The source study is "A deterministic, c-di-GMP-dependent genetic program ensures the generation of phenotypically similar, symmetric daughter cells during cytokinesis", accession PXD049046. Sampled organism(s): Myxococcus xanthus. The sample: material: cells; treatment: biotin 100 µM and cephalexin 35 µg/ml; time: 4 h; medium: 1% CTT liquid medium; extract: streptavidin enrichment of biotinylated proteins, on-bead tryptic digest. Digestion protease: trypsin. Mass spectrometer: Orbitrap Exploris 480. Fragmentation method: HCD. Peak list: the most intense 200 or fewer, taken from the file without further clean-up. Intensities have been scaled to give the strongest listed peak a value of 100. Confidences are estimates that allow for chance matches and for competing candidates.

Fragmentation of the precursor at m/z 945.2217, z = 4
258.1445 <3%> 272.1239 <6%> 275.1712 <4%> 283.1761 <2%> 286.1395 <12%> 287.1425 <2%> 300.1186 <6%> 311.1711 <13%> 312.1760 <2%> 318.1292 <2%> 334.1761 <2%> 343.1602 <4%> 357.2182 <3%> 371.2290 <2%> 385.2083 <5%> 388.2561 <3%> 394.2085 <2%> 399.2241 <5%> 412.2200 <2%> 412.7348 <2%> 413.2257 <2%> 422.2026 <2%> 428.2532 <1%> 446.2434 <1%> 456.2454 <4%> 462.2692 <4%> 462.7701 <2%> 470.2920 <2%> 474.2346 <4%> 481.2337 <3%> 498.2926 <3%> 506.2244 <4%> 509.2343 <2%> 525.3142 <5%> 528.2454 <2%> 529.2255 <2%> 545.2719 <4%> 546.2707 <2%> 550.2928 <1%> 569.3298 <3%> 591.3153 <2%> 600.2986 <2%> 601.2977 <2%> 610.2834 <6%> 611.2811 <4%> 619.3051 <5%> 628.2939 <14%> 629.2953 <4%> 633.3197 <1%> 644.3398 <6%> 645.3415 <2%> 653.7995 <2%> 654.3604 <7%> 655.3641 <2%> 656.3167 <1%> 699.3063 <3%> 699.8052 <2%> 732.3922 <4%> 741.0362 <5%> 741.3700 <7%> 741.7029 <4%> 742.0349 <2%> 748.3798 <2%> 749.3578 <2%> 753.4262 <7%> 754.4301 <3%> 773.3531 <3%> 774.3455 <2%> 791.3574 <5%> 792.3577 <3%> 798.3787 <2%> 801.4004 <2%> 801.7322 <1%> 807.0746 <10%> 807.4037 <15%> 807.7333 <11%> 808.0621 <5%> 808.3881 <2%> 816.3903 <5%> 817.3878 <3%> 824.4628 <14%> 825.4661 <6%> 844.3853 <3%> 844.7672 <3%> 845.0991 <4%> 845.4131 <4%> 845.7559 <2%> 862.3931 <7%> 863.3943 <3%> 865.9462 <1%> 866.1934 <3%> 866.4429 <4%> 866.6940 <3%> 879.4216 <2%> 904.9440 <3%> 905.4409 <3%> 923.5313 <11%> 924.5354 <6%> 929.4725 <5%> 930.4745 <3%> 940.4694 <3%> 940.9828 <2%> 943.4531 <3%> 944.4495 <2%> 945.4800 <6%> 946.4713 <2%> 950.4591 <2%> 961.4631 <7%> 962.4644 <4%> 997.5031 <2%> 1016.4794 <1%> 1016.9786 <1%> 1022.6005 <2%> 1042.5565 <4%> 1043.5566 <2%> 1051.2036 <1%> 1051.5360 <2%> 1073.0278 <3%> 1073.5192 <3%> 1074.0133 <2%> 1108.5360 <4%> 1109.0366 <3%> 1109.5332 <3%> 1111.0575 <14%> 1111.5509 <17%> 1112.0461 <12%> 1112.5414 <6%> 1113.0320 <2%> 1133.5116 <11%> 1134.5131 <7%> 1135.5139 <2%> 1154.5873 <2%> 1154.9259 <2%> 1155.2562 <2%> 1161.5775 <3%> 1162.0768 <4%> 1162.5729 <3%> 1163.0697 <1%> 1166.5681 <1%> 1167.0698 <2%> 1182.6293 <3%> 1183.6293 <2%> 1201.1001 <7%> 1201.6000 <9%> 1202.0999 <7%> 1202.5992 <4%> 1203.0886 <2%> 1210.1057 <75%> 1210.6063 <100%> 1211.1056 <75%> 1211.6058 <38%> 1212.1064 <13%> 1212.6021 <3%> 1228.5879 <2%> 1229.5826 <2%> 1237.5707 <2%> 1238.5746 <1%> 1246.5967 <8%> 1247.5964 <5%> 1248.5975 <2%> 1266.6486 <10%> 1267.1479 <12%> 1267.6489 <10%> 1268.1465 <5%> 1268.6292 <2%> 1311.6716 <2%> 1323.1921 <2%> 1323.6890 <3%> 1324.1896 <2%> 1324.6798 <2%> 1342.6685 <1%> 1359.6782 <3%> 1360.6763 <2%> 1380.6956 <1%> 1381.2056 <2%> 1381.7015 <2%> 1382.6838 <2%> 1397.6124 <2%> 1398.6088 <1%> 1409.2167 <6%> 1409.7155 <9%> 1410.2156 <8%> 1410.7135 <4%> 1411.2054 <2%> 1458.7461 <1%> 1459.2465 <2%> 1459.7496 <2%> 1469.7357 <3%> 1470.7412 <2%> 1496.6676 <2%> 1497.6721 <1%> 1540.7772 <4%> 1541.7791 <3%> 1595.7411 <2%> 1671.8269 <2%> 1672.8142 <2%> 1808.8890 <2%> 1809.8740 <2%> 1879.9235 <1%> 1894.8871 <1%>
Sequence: TSEPNVYAVGDIIPTPMLAHMASAEC[Carbamidomethyl]VVAVEHIAGK
Est. probability: 99%
Chemical formula: C165H265N43O52S3; Theoretical neutral mass: 3776.8576 Da; Bonds covered: 27 of 35; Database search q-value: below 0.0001; Precursor neutral mass: 3776.858 Da; Order taken from the database: T1-E3, P4-N5, P16-L18, S23-A24, A34-K36
Peak identities:
258.1445: y3-NH3
272.1239: int VGD
275.1712: y3
286.1395: int GDI
287.1425: int GDI 13C
300.1186: b3-H2O
311.1711: int PNV
312.1760: int PNV 13C
318.1292: b3
334.1761: int VYA
343.1602: int AVGD
371.2290: y4-NH3
385.2083: int VGDI
388.2561: y4
399.2241: int GDII
412.7348: y8++
462.2692: y9++
462.7701: y9++ 13C
474.2346: int PNVY
525.3142: y5
529.2255: b5
545.2719: int PNVYA
546.2707: int PNVYA 13C
600.2986: a6
610.2834: b6-H2O
611.2811: b6-H2O 13C
628.2939: b6
629.2953: b6 13C
644.3398: int PNVYAV
645.3415: int PNVYAV 13C
654.3604: y6
655.3641: y6 13C
741.0362: y21+++
741.3700: y21+++ 13C
741.7029: y21+++ 13C2
742.0349: y21+++ 13C3
753.4262: y7
754.4301: y7 13C
773.3531: b7-H2O
791.3574: b7
792.3577: b7 13C
807.0746: y23+++
807.4037: y23+++ 13C
807.7333: y23+++ 13C2
808.0621: y23+++ 13C3
824.4628: y8
825.4661: y8 13C
844.3853: b8-H2O
844.7672: y24+++
845.0991: y24+++ 13C
862.3931: b8
863.3943: b8 13C
865.9462: y33++++
866.1934: y33++++ 13C
866.4429: y33++++ 13C2
866.6940: y33++++ 13C3
904.9440: y17++
905.4409: y17++ 13C
923.5313: y9
924.5354: y9 13C
940.4694: y18++
943.4531: b9-H2O
944.4495: b9-H2O 13C
961.4631: b9
962.4644: b9 13C
1022.6005: y10
1111.0575: y21++
1111.5509: y21++ 13C
1112.0461: y21++ 13C2
1112.5414: y21++ 13C3
1133.5116: b11
1134.5131: b11 13C
1135.5139: b11 13C2
1161.5775: y22++
1162.0768: y22++ 13C
1162.5729: y22++ 13C2
1163.0697: y22++ 13C3
1182.6293: y11
1183.6293: y11 13C
1201.1001: y23-H2O++
1201.6000: y23-H2O++ 13C
1202.0999: y23-H2O++ 13C2
1202.5992: y23-H2O++ 13C3
1210.1057: y23++
1210.6063: y23++ 13C
1211.1056: y23++ 13C2
1211.6058: y23++ 13C3
1228.5879: b12-H2O
1229.5826: b12-H2O 13C
1246.5967: b12
1247.5964: b12 13C
1248.5975: b12 13C2
1266.6486: y24++
1267.1479: y24++ 13C
1267.6489: y24++ 13C2
1268.1465: y24++ 13C3
1311.6716: y12
1323.1921: y25++
1323.6890: y25++ 13C
1324.1896: y25++ 13C2
1324.6798: y25++ 13C3
1359.6782: b13
1360.6763: b13 13C
1380.6956: y26++
1381.2056: y26++ 13C
1381.7015: y26++ 13C2
1409.2167: y27++
1409.7155: y27++ 13C
1410.2156: y27++ 13C2
1410.7135: y27++ 13C3
1458.7461: y28++
1459.2465: y28++ 13C
1459.7496: y28++ 13C2
1469.7357: y14
1470.7412: y14 13C
1540.7772: y15
1541.7791: y15 13C
1671.8269: y16
1808.8890: y17
1879.9235: y18